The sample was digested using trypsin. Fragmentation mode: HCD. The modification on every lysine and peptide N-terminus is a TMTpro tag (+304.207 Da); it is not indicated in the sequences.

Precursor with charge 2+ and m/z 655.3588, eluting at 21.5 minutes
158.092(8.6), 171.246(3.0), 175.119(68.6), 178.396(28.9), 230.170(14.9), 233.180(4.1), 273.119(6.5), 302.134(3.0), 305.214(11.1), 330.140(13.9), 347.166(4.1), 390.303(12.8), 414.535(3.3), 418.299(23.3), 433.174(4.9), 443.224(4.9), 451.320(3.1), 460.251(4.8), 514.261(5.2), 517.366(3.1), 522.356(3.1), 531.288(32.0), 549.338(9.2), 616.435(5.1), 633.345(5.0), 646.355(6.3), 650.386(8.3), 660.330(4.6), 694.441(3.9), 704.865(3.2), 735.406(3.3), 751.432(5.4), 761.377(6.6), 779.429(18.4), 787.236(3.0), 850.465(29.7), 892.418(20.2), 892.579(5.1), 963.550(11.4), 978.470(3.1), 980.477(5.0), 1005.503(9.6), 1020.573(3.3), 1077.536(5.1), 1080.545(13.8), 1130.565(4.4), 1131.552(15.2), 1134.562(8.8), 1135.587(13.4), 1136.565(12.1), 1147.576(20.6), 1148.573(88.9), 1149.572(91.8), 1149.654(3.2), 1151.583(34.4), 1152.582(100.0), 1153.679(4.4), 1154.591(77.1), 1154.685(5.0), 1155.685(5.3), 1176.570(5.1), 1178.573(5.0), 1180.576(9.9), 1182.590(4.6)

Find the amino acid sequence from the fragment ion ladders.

The 2+ precursor ion, m/z 655.3588, has neutral mass 1308.703 Da.

y series (read from the C-terminus; start 19.018, water plus a proton):
y1 175.119: +156.101 = R
y3 347.166: +172.047 = tentatively D + G, order unknown
y4 460.251: +113.085 = L/I
y5 531.288: +71.037 = A
y6 660.330: +129.042 = E
y7 761.377: +101.047 = T
y8 892.418: +131.041 = M
Final y -> MH+: 417.29 = L/I with the terminal +304.21

b ladder, starting at 1.007 for a proton, read from the N-terminus:
b1 418.299: +417.292 = L/I with the terminal +304.21
b2 549.338: +131.039 = M
b3 650.386: +101.048 = T
b4 779.429: +129.043 = E
b5 850.465: +71.036 = A
b6 963.550: +113.085 = L/I
b7 1020.573: +57.023 = G
b8 1135.587: +115.014 = D
Mass difference, last b ion to MH+ minus H2O: 156.11 = R

The matched peptide reads LMTEAIGDR and has a calculated mass of 1308.703 Da. Caveat: nothing in these steps tells L from I.

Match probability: 99%
Fragment matches: y1 at 175.119; y5 at 531.288; b5 at 850.465; b1 at 418.299; y8 at 892.418; b4 at 779.429; y3-NH3 at 330.140; b8 at 1135.587; a1 at 390.303; b6 at 963.550; tag ion at 305.214; b2 at 549.338; y1-NH3 at 158.092; b3 at 650.386; y7 at 761.377; y2-NH3 at 273.119; parent-H2O++ at 646.355; a4 at 751.432; y5-NH3 at 514.261; y4-NH3 at 443.224; int. MTEA at 433.174; y4 at 460.251; y6 at 660.330; y3 at 347.166; b7 at 1020.573; int. TEA at 302.134